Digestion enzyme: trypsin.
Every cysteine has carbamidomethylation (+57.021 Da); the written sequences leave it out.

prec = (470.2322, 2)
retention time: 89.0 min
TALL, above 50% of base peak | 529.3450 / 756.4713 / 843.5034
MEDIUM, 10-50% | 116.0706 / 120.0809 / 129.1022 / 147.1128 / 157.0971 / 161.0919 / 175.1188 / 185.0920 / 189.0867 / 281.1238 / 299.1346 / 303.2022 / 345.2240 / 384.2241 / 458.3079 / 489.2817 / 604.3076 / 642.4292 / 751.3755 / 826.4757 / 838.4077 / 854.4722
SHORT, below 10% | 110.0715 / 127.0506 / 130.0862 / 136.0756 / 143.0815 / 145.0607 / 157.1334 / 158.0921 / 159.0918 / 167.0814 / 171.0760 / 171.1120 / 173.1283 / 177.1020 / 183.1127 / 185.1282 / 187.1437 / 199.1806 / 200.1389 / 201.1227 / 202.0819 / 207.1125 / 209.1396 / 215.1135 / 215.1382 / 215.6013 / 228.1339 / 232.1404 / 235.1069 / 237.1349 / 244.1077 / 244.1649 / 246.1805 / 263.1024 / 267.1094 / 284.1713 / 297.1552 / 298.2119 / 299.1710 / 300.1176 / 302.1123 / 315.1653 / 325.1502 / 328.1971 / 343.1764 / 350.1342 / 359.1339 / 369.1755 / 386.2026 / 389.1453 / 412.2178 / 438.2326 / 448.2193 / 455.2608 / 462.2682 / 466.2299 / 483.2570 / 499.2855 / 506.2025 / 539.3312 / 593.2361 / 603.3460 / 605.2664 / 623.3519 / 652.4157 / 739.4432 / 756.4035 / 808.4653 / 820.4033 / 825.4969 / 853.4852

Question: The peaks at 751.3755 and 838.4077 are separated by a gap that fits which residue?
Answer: Gap: 87.0322 | Match: serine (S) | Residue mass: 87.0320

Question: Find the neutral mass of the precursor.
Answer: 938.450 Da, the result of (m/z minus 1.00728) times 2.

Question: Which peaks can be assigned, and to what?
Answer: 161.0919 a2+ | 751.3755 y6+ | 489.2817 y4+ | 120.0809 immonium F | 604.3076 y5+ | 129.1022 y1-H2O+ | 303.2022 y3+ | 838.4077 y7+ | 147.1128 y1+ | 189.0867 b2+ | 159.0918 immonium W | 506.2025 int. FDWG | 130.0862 y1-NH3+ | 359.1339 int. DWG | 350.1342 int. SFD | 343.1764 int. WGV | 820.4033 y7-H2O+ | 171.0760 b2-H2O+ | 246.1805 y2+

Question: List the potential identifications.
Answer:
1. TSFDWGVK 0.99